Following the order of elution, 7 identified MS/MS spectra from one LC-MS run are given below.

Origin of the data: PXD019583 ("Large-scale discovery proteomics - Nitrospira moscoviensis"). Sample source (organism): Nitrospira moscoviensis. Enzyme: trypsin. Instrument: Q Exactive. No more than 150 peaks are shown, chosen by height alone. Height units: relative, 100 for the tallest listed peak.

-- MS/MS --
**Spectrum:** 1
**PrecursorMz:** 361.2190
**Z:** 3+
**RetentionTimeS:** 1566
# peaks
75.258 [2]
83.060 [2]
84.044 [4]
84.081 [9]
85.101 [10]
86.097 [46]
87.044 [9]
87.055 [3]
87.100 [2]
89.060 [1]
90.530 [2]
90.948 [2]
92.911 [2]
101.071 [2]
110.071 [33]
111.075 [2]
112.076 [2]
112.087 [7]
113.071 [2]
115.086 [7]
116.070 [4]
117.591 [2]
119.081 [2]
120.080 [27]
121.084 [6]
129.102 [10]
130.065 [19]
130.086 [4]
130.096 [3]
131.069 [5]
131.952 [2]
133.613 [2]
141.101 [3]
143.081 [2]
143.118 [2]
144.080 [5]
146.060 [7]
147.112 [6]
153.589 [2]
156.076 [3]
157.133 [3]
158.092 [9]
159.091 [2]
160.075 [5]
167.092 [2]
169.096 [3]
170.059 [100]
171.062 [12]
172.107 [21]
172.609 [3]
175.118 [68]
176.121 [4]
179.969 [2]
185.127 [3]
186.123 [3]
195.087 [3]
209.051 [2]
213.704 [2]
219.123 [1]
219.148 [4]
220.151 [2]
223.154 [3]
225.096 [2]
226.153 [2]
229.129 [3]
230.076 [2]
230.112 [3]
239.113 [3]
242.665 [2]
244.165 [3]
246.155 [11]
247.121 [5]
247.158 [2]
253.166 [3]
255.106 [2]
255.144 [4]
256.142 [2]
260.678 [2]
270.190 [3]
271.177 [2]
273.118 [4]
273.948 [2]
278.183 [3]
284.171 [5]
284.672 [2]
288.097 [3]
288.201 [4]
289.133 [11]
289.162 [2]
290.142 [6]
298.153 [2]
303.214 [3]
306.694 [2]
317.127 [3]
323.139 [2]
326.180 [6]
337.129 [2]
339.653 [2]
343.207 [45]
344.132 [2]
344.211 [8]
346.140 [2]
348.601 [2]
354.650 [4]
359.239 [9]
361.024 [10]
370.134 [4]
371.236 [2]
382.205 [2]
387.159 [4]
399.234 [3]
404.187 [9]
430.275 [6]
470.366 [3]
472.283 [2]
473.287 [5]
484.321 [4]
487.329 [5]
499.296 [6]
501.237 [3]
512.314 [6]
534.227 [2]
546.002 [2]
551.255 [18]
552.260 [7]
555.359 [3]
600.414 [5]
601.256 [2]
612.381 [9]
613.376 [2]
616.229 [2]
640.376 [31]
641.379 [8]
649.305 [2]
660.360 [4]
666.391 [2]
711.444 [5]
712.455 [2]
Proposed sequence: LRELAGVPAR
Confidence: 99%
Peaks accounted for: 175.12 -> y1; 246.16 -> y2; 343.21 -> y3; 172.11 -> y3^2+; 499.30 -> y5; 270.19 -> b2; 399.23 -> b3; 512.31 -> b4; 640.38 -> b6; 158.09 -> y1-17; 229.13 -> y2-17; 326.18 -> y3-17; 666.39 -> y7-17; 253.17 -> b2-17; 382.21 -> b3-17; 371.24 -> a3; 484.32 -> a4; 612.38 -> a6; 84.04 -> imm(E-18); 86.10 -> imm(L/I); 112.09 -> imm(R-17); 87.10 -> imm(L/I) isotope; 172.61 -> y3^2+ isotope; 176.12 -> y1 isotope; 247.16 -> y2 isotope; 344.21 -> y3 isotope; 641.38 -> b6 isotope

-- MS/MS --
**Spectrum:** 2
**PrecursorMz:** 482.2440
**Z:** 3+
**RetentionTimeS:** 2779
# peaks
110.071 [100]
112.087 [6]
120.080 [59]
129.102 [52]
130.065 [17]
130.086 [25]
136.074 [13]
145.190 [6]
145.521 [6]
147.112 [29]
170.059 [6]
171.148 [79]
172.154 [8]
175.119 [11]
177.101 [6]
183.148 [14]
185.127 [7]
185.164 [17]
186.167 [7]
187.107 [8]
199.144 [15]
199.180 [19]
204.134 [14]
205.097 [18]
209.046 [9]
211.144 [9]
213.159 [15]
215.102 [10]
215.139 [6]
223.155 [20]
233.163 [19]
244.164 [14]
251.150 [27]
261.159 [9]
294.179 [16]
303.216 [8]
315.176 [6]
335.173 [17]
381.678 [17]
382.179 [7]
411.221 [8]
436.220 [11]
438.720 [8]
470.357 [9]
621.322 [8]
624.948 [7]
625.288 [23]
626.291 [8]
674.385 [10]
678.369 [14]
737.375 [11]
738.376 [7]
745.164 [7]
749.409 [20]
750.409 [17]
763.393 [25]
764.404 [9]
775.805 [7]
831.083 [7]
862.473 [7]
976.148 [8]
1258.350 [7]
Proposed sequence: HLTGTDHIFEFK
Confidence: 90%
Peaks accounted for: 147.11 -> y1; 294.18 -> y2; 251.15 -> b2; 625.29 -> b6; 381.68 -> b7^2+; 129.10 -> y1-18; 130.09 -> y1-17; 223.16 -> a2; 110.07 -> imm(H); 120.08 -> imm(F); 382.18 -> b7^2+ isotope; 626.29 -> b6 isotope

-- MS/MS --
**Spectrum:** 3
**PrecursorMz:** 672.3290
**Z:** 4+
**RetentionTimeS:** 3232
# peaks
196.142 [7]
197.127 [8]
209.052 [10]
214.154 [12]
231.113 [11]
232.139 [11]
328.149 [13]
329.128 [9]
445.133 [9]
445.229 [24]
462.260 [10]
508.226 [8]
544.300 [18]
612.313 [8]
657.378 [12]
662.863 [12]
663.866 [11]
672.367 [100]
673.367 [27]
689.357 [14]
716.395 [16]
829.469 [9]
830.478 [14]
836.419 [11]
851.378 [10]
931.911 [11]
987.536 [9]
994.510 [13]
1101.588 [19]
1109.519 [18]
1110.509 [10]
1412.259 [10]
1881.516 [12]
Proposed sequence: HAHVVLPAC(cam)TYAEKDGTFTNLEGR
Confidence: 90%
Peaks accounted for: 232.14 -> y2; 689.36 -> y6; 836.42 -> y7; 994.51 -> y9; 1109.52 -> y10; 445.23 -> b4; 544.30 -> b5; 657.38 -> b6; 328.15 -> b3-18; 329.13 -> internal-PAC(cam)

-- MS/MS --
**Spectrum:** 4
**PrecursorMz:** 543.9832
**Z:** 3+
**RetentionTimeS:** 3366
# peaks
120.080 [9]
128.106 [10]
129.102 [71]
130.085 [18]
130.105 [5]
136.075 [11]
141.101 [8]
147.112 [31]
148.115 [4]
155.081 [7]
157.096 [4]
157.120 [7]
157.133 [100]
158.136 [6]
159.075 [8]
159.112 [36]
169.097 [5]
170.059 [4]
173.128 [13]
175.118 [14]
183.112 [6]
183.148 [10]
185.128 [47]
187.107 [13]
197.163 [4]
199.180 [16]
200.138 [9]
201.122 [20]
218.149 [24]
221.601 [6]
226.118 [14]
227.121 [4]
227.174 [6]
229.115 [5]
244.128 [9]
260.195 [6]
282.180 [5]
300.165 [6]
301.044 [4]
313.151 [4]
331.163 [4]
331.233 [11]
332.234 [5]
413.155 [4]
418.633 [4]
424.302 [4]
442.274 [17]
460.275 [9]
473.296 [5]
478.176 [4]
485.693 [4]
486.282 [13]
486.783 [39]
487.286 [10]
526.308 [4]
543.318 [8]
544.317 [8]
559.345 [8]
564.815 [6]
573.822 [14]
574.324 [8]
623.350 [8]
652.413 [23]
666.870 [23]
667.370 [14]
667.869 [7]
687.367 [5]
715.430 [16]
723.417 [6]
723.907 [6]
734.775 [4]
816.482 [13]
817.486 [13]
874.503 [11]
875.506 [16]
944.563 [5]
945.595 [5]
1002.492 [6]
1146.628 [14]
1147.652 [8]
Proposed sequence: ALISVSDKTGVVEIAK
Confidence: 99%
Peaks accounted for: 147.11 -> y1; 218.15 -> y2; 331.23 -> y3; 460.28 -> y4; 559.35 -> y5; 715.43 -> y7; 816.48 -> y8; 944.56 -> y9; 1146.63 -> y11; 573.82 -> y11^2+; 623.35 -> y12^2+; 666.87 -> y13^2+; 723.42 -> y14^2+; 185.13 -> b2; 129.10 -> y1-18; 130.09 -> y1-17; 200.14 -> y2-18; 201.12 -> y2-17; 564.82 -> y11-18^2+; 157.13 -> a2; 157.10 -> internal-GV; 159.08 -> internal-TG; 159.11 -> internal-SV-28; 169.10 -> internal-SV-18; 187.11 -> internal-SV; 199.18 -> internal-LI-28; 227.17 -> internal-LI; 244.13 -> internal-DK; 130.11 -> y1-18 isotope; 148.12 -> y1 isotope; 158.14 -> a2 isotope; 332.23 -> y3 isotope; 574.32 -> y11^2+ isotope; 667.37 -> y13^2+ isotope; 667.87 -> y13^2+ 2nd isotope; 817.49 -> y8 isotope

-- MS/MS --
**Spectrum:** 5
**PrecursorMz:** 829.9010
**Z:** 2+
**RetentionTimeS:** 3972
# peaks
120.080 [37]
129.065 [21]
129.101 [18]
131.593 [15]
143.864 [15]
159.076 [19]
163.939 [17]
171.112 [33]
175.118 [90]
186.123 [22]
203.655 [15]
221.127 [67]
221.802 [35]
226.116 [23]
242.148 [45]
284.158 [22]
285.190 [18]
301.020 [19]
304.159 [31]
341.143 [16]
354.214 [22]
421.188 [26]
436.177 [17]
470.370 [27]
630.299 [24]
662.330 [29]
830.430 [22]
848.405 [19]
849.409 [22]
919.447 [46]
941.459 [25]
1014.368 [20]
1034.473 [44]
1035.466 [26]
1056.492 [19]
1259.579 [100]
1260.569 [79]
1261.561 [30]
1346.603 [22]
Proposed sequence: IGAASPQDAWIQMDR
Confidence: 99%
Peaks accounted for: 175.12 -> y1; 421.19 -> y3; 662.33 -> y5; 848.41 -> y6; 919.45 -> y7; 1034.47 -> y8; 1259.58 -> y10; 630.30 -> y10^2+; 1346.60 -> y11; 171.11 -> b2; 242.15 -> b3; 129.07 -> internal-GA; 159.08 -> internal-AS; 226.12 -> internal-PQ; 341.14 -> internal-PQD

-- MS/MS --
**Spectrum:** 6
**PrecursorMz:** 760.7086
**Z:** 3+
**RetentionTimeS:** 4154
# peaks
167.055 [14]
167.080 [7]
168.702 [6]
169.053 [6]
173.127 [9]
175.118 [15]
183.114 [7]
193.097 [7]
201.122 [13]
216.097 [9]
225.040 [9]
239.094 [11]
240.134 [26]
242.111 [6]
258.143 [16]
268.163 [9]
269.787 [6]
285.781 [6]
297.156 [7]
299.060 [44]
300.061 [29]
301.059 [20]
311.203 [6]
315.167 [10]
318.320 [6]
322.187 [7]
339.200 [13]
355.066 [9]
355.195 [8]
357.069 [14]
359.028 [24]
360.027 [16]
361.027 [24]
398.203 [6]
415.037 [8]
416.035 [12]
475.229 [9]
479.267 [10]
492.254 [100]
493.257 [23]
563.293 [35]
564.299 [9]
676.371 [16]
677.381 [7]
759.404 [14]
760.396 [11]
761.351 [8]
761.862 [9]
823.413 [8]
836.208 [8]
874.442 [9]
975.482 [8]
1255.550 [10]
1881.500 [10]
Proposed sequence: GVTVNTVSPGLTDTDM(ox)LAPGYR
Confidence: 90%
Peaks accounted for: 175.12 -> y1; 492.25 -> y4; 563.29 -> y5; 676.37 -> y6; 823.41 -> y7; 1255.55 -> y11; 258.14 -> b3; 475.23 -> y4-17; 874.44 -> y8-64; 975.48 -> y9-64; 240.13 -> b3-18; 339.20 -> b4-18; 242.11 -> internal-SPG; 268.16 -> internal-PGL; 297.16 -> internal-TVN-18; 315.17 -> internal-TVN; 355.20 -> internal-SPGL; 493.26 -> y4 isotope; 564.30 -> y5 isotope

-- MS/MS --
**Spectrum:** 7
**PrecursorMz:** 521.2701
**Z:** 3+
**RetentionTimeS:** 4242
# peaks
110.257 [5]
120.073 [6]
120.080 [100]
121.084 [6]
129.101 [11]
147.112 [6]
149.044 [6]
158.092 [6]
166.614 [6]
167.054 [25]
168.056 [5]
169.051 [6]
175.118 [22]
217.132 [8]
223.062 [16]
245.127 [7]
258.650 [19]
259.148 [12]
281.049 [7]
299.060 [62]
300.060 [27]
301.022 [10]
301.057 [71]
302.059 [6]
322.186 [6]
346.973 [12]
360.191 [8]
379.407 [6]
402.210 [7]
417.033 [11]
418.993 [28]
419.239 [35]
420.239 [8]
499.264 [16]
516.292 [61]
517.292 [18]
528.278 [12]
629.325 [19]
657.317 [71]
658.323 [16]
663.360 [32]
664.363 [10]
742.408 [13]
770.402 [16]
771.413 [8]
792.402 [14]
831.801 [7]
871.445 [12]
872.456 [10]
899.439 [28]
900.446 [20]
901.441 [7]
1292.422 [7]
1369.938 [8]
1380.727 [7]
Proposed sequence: ERLEEIEFPPFR
Confidence: 99%
Peaks accounted for: 175.12 -> y1; 322.19 -> y2; 419.24 -> y3; 516.29 -> y4; 258.65 -> y4^2+; 663.36 -> y5; 792.40 -> y6; 528.28 -> b4; 657.32 -> b5; 770.40 -> b6; 899.44 -> b7; 158.09 -> y1-17; 402.21 -> y3-17; 499.26 -> y4-17; 629.33 -> a5; 742.41 -> a6; 871.45 -> a7; 217.13 -> internal-FP-28; 245.13 -> internal-FP; 120.08 -> imm(F); 121.08 -> imm(F) isotope; 420.24 -> y3 isotope; 517.29 -> y4 isotope; 658.32 -> b5 isotope; 664.36 -> y5 isotope; 872.46 -> a7 isotope; 900.45 -> b7 isotope